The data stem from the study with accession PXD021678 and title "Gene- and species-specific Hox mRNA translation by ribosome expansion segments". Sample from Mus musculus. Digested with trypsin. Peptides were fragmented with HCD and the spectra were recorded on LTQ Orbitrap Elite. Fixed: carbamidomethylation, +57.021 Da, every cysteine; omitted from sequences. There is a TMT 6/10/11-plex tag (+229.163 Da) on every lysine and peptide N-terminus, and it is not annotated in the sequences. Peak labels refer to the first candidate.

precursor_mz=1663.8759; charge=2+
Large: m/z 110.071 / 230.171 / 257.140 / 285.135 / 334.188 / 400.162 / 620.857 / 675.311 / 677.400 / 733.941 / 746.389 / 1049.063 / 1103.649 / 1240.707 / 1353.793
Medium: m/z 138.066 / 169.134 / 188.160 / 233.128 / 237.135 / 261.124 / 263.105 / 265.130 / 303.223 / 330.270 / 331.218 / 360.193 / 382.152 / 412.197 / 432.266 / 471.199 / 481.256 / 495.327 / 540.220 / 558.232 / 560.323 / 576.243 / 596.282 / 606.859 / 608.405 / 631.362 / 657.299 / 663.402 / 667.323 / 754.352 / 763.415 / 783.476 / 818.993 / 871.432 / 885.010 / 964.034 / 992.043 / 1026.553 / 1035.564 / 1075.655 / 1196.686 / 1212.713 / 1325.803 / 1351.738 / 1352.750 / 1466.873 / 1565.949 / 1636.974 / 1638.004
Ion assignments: 675.311 (y6) | 871.432 (y8) | 331.218 (b1) | 432.266 (b2) | 560.323 (b3) | 631.362 (b4) | 746.389 (b5) | 1103.649 (b6) | 1240.707 (b7) | 1353.793 (b8) | 1466.873 (b9) | 1565.949 (b10) | 1636.974 (b11) | 992.043 (b14++) | 1049.063 (b15++) | 657.299 (y6-H2O) | 303.223 (a1) | 1075.655 (a6) | 1212.713 (a7) | 1325.803 (a8) | 334.188 (internal PVH) | 360.193 (internal PYV) | 400.162 (internal HFD) | 471.199 (internal HFDA) | 481.256 (internal PVHF) | 596.282 (internal PVHFD) | 608.405 (internal KHI) | 667.323 (internal PVHFDA) | 110.071 (H immonium) | 230.171 (cleaved tag)
Top hit: TTQAN[+0.9840]KHIIVACEGNPYVPVHFDASV (almost certain)
Modified residues: deamidation on N5 | Chemical formula: C143[13C]8H234N36[15N]2O44S | Precursor mass error: +6.1 ppm | Bonds covered: 15 of 25 | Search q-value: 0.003 | Source protein: Ribonuclease pancreatic (RNASE1, P61823) | Species: Bos taurus | Neutral mass: 3325.737 Da | Order not fixed by the main ion series: C12-G14, P16-V18, P19-V20, H21-V26